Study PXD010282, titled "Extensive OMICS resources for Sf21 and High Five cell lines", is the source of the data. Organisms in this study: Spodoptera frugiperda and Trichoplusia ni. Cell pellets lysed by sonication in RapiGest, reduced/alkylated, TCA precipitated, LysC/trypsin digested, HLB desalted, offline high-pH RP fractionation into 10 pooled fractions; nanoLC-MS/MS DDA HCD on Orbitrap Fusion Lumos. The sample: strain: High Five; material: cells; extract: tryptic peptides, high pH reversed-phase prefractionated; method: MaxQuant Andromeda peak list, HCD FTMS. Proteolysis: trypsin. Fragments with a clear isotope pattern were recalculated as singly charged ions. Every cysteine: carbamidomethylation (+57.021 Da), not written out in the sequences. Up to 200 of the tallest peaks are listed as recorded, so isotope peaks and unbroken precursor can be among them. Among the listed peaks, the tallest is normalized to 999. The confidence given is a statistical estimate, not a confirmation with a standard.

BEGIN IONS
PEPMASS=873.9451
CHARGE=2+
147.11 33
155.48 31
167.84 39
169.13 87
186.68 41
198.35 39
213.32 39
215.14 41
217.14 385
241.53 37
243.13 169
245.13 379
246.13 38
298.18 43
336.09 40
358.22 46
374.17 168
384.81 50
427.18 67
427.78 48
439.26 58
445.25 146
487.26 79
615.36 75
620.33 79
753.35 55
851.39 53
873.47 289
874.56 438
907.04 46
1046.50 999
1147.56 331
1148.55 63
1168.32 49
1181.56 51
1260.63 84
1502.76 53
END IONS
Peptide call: IMLELTPVDDGSSIEK, 90%
PTMs: none | Calculated monoisotopic mass: 1745.8757 Da | Intensity explained: 56% | From protein: Alpha-tocopherol transfer protein-like (LOC113493219, A0A7E5VF64) | Stretches of unproven order: I1-M2, L5-T6, P7-D10, G11-E15
Explained peaks: 147.11: y_1 | 620.33: y_6 | 1046.50: y_10 | 1260.63: y_12 | 1502.76: y_14 | 245.13: b_2 | 358.22: b_3 | 487.26: b_4 | 217.14: a_2 | 215.14: LT internal | 243.13: LE internal | 298.18: TPV internal | 374.17: MLE internal | 427.18: PVDD internal | 246.13: b_2+i